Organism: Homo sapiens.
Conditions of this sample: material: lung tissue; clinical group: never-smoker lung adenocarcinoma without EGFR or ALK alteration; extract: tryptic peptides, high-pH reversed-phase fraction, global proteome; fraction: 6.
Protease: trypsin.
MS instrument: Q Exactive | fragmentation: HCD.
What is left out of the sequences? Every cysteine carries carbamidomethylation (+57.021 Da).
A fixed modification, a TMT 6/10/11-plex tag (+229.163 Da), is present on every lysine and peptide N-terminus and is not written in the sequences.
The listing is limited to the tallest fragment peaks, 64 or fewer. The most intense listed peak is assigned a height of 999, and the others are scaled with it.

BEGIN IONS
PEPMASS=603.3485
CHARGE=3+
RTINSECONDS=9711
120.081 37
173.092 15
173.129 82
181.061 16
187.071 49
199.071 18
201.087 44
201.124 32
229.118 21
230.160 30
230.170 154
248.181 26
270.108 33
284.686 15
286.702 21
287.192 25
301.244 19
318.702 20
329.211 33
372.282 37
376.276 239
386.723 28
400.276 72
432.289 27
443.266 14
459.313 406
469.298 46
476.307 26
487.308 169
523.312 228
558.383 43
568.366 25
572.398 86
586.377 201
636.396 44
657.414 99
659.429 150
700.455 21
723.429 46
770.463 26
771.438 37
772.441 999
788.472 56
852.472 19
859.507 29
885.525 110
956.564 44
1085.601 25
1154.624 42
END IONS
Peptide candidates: {"GLSVADLAESIM[Oxidation]K": 0.99}
Modifications: oxidation on M12
Formula: C73[13C]8H140N16[15N]2O25S
Theoretical neutral mass: 1807.0167 Da
Intensity explained: 90%
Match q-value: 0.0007
Protein match: L-lactate dehydrogenase A chain (LDHA, P00338)
Observed mass: 1807.024 Da
Termini: one end was not made by the enzyme
Fragment annotation:
m/z 376.276: y1
m/z 523.312: y2
m/z 636.396: y3
m/z 318.702: y3(2+)
m/z 723.429: y4
m/z 852.472: y5
m/z 287.192: b1
m/z 400.276: b2
m/z 487.308: b3
m/z 586.377: b4
m/z 657.414: b5
m/z 772.441: b6
m/z 885.525: b7
m/z 956.564: b8
m/z 1085.601: b9
m/z 572.398: y3-CH4SO
m/z 286.702: y3-CH4SO(2+)
m/z 659.429: y4-CH4SO
m/z 788.472: y5-CH4SO
m/z 859.507: y6-CH4SO
m/z 469.298: b3-H2O
m/z 568.366: b4-H2O
m/z 1154.624: b10-H2O
m/z 372.282: a2
m/z 459.313: a3
m/z 558.383: a4
m/z 173.092: internal-AE-CO
m/z 173.129: internal-LS-CO
m/z 187.071: internal-AD
m/z 201.087: internal-AE
m/z 201.124: internal-LS
m/z 229.118: internal-DL
m/z 230.170: tag ion